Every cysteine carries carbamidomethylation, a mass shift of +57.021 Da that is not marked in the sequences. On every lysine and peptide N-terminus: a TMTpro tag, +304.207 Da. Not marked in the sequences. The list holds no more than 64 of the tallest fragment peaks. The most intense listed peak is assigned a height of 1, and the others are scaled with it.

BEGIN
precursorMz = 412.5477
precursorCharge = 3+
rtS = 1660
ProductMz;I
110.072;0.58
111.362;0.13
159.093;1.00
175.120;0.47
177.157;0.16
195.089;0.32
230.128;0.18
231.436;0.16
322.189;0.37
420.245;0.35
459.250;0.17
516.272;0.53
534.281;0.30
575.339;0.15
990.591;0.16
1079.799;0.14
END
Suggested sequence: DNWGHFR (firm)
PTMs: only the fixed ones
Elemental formula: C50[13C]7H79N15[15N]2O14
Error: +3.6 ppm
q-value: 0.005
Protein: Tyrosyl-DNA phosphodiesterase 1 (Tdp1, Q8BJ37)
Taxon: Mus musculus
Precursor neutral mass: 1234.621 Da
Stretches of unproven order: none
Peak labels: 175.120 y1 +R; 322.189 y2 +F; 459.250 y3 +H; 230.128 y3^2+; 516.272 y4 +G; 420.245 b1 +D; 534.281 b2 +N; 195.089 int. GH; 110.072 imm H; 159.093 imm W

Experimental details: The analysed material came from Mus musculus. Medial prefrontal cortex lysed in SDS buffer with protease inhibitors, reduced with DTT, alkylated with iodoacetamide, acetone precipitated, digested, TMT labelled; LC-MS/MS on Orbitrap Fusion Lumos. Digestion enzyme: trypsin. The peptides were measured on Orbitrap Fusion Lumos.